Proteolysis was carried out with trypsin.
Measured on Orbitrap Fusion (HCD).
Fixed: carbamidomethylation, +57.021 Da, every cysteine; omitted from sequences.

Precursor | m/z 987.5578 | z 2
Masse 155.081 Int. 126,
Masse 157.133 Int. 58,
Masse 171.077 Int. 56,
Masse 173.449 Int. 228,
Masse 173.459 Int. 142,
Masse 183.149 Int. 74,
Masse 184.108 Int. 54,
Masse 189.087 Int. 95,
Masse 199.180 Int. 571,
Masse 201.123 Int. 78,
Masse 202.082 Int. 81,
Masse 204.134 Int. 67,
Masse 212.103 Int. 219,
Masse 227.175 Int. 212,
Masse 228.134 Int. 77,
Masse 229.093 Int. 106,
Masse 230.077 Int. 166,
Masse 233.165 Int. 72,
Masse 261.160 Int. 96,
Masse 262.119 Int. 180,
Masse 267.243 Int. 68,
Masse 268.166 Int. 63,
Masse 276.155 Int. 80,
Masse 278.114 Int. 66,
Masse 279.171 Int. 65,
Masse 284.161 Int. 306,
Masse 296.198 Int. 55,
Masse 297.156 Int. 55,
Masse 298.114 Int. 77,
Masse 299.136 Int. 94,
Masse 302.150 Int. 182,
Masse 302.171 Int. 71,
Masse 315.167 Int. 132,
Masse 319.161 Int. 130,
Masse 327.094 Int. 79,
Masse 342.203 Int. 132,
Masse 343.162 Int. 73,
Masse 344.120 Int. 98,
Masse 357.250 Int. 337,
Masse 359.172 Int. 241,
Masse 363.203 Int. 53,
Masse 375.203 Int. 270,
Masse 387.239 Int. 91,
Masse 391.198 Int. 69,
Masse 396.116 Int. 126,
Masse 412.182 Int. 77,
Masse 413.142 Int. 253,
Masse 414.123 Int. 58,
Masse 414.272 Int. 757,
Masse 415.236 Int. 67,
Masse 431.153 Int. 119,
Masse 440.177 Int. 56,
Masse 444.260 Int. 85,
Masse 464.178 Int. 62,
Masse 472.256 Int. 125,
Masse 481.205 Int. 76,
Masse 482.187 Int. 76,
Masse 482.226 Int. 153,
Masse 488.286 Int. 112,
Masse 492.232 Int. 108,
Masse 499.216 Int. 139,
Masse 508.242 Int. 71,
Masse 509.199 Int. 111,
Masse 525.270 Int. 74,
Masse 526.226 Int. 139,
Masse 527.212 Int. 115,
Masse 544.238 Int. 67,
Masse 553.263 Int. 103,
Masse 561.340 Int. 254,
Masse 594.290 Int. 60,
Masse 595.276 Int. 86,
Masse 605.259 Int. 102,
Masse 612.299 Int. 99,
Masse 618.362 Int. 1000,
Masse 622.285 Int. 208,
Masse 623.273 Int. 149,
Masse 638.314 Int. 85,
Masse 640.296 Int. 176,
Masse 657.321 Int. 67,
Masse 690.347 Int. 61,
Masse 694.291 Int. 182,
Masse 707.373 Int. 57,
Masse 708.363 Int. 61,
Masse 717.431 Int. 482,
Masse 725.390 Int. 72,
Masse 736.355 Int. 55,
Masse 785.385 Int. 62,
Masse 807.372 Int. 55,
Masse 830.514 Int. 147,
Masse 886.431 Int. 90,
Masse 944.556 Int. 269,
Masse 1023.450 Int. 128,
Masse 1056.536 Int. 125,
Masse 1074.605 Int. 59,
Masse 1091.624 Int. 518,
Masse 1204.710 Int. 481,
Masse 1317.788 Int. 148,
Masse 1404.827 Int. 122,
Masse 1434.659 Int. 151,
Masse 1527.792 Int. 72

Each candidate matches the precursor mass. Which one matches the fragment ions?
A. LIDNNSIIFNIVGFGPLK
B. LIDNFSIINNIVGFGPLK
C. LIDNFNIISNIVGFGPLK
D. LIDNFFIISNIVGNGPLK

Final answer: A, LIDNNSIIFNIVGFGPLK.

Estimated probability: 0.99
Identified fragments: 155.08 -> internal GP, 199.18 -> a2, 201.12 -> internal SI, 202.08 -> internal NS, 227.18 -> b2, 228.13 -> internal NI, 229.09 -> internal NN, 230.08 -> internal DN, 233.17 -> internal IF-CO, 261.16 -> internal IF, 262.12 -> internal FN, 268.17 -> internal GPL, 297.16 -> internal NSI-H2O, 302.15 -> internal FGP, 315.17 -> internal NSI, 342.20 -> b3, 343.16 -> internal IDN, 344.12 -> internal DNN, 357.25 -> y3, 359.17 -> internal GFGP, 375.20 -> internal IFN, 414.27 -> y4, 415.24 -> internal FGPL, 431.15 -> internal DNNS, 488.29 -> internal IIFN, 553.26 -> b5-NH3, 561.34 -> y5, 618.36 -> y6, 640.30 -> b6-NH3, 657.32 -> b6, 717.43 -> y7, 830.51 -> y8, 944.56 -> y9, 1074.61 -> y10-NH3, 1091.62 -> y10, 1204.71 -> y11, 1317.79 -> y12, 1404.83 -> y13